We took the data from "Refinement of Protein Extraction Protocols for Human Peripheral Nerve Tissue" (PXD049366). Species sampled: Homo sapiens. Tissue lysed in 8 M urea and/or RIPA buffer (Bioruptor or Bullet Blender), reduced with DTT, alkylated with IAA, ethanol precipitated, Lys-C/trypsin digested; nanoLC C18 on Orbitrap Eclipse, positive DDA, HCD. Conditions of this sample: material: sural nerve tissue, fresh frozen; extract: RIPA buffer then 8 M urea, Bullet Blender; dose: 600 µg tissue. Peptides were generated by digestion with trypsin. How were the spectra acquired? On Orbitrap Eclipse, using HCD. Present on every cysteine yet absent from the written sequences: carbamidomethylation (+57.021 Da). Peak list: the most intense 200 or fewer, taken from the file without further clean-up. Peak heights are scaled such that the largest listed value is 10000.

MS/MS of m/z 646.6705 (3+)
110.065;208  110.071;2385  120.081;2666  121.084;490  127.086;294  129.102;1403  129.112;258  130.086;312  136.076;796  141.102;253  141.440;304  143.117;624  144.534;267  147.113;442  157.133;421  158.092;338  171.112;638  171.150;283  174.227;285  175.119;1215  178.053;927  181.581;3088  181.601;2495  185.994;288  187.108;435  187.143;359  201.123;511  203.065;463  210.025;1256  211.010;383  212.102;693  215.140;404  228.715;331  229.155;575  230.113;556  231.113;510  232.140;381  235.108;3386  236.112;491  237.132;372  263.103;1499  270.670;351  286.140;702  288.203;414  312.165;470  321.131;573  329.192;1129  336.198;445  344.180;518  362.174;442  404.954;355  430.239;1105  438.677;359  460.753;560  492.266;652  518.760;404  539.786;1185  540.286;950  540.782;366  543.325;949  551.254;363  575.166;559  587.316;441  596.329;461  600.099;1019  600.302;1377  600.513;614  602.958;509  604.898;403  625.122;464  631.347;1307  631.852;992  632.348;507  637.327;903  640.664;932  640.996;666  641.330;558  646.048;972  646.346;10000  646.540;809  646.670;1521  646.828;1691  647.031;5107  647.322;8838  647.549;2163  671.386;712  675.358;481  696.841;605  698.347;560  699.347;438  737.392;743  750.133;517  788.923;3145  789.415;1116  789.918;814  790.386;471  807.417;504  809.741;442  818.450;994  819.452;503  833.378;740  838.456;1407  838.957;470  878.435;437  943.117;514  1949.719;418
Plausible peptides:
1. DFVDSLSDKIFQLTPGR (99%)
Monoisotopic mass: 1936.9894 Da | Backbone bonds with an ion: 10 of 16 | Protein match: Collagen alpha-1(XXVIII) chain (COL28A1, Q2UY09) | Location: 69-85 | Taxon: Homo sapiens | Observed mass: 1936.990 Da | Order not fixed by the main ion series: D1-F2, D4-L6, S7-I10
Labelled peaks:
mz,ion
120.081,F immonium
121.084,F immonium M+1
158.092,y1-NH3
175.119,y1
232.140,y2
235.108,a2
236.112,a2 M+1
263.103,b2
312.165,y3-NH3
329.192,y3
336.198,y6²⁺
362.174,b3
430.239,y4
543.325,y5
631.347,y11²⁺
631.852,y11²⁺ M+1
632.348,y11²⁺ M+2
640.664,precursor-H2O³⁺
640.996,precursor-H2O³⁺ M+1
641.330,precursor-H2O³⁺ M+2
646.670,precursor³⁺
671.386,y6
698.347,b12²⁺
788.923,y14²⁺
818.450,y7
819.452,y7 M+1
838.456,y15²⁺
838.957,y15²⁺ M+1